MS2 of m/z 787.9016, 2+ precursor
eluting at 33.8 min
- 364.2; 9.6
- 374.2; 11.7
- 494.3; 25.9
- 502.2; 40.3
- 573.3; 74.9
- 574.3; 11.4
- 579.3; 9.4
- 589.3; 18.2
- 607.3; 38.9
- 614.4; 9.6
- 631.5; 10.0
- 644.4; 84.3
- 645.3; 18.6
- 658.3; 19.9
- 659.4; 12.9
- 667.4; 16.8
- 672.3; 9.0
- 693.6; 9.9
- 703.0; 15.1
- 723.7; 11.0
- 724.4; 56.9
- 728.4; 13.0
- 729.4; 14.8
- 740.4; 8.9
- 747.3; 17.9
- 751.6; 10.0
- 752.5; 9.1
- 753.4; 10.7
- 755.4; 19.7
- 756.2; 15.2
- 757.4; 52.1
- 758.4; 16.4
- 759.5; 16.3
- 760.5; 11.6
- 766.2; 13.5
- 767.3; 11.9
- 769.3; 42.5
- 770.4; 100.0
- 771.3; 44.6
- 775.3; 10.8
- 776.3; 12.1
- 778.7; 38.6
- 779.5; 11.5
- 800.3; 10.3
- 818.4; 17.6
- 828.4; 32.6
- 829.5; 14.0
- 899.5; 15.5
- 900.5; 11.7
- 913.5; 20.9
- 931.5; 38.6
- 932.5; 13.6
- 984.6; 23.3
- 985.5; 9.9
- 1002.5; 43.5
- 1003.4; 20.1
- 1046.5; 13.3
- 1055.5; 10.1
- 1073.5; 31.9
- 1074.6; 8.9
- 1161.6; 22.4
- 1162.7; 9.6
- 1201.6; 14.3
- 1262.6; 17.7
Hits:
1. GLAATDM[+15.9949]AALAAQQAR - confident
Modified residues: oxidation on M7; Backbone bonds with an ion: 12 of 15; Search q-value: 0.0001; Protein match: NAD(P)-binding domain-containing protein (CHLRE_13g578650v5, A0A2K3D072); Species: Chlamydomonas reinhardtii; Order not shown by the fragments: G1-L2, Q14-R16
Annotation: 374.2 y3 | 502.2 y4 | 573.3 y5 | 574.3 y5 13C | 644.4 y6 | 645.3 y6 13C | 658.3 b7-H2O | 667.4 y13²⁺ | 703.0 y14²⁺ | 740.4 y7-NH3 | 747.3 b8 | 757.4 y7 | 758.4 y7 13C | 778.7 p-H2O²⁺ | 800.3 b9-H2O | 818.4 b9 | 828.4 y8 | 829.5 y8 13C | 899.5 y9 | 913.5 b10-H2O | 931.5 b10 | 932.5 b10 13C | 1002.5 b11 | 1003.4 b11 13C | 1046.5 y10 | 1055.5 b12-H2O | 1073.5 b12 | 1074.6 b12 13C | 1161.6 y11 | 1162.7 y11 13C | 1201.6 b13 | 1262.6 y12

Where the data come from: Sample: Chlamydomonas reinhardtii. Sample conditions: run type: fraction series; material: whole cells; fraction: 50. Proteins were proteolysed with trypsin. Acquired with CID fragmentation. The fragment scans are low resolution (about ±0.5 m/z).